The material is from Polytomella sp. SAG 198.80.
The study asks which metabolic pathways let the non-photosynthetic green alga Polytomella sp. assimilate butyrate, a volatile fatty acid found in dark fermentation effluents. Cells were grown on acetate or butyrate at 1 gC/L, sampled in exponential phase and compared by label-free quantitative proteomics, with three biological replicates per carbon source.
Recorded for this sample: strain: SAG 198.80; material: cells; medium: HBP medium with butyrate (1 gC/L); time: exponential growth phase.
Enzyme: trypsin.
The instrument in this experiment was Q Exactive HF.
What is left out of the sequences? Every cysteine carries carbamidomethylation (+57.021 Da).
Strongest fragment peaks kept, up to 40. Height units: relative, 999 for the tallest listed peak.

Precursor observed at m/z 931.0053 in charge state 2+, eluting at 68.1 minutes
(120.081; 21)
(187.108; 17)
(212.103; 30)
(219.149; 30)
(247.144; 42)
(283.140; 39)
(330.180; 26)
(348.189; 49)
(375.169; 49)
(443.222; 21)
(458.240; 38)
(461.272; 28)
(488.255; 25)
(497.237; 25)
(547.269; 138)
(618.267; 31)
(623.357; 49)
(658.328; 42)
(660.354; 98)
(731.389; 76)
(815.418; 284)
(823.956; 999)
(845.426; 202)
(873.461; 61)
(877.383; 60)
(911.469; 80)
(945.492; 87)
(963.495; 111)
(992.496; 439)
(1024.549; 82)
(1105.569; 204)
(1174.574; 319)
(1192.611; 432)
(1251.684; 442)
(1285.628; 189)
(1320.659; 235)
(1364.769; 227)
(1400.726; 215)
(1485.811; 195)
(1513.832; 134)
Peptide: DVPNAINILSDILLNSK plus a sodium ion in place of a proton (+21.982 Da), site not determined, high, 90%
Source protein: mitochondrial processing peptidase (PPAR00522_LOCUS13793, A0A7S0V6E6) | Neutral mass: 1859.996 Da
Assignments: 823.956 is y15^2, 1251.684 is y11, 1174.574 is b11, 1364.769 is y12, 1400.726 is b13, 1513.832 is b14, 1024.549 is y9, 911.469 is y8, 348.189 is y3, 283.140 is int. PNA, 212.103 is int. PN, 461.272 is y4, 330.180 is y3-H2O, 497.237 is b5, 187.108 is a2